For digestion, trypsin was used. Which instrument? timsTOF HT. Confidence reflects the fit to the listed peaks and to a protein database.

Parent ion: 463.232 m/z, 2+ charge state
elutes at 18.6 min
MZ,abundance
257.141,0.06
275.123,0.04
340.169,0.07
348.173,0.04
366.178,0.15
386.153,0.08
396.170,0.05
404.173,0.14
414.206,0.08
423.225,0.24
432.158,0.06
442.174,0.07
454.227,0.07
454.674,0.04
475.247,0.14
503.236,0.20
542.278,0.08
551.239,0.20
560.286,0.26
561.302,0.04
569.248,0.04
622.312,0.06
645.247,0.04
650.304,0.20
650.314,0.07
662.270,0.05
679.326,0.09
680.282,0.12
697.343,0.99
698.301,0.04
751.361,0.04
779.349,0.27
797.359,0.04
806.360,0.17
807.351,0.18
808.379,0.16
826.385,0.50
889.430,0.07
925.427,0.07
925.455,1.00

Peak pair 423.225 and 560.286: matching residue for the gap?
Gap of 137.061 observed, consistent with residue mass 137.059 for histidine (H).

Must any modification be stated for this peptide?
Nope.

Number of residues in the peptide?
It has 7 residues.

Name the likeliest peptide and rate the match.
#1 VEHHFEK, probability 0.99

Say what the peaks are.
275.123 internal HH
340.169 y5-H2O²⁺
366.178 b3
423.225 y3
454.227 prec-H2O²⁺
503.236 b4
542.278 y4-H2O
551.239 internal EHHF
560.286 y4
622.312 a5
650.304 b5
679.326 y5-H2O
697.343 y5
779.349 b6
808.379 y6-H2O
826.385 y6
925.455 prec

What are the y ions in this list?
y3, y4, y5 and y6.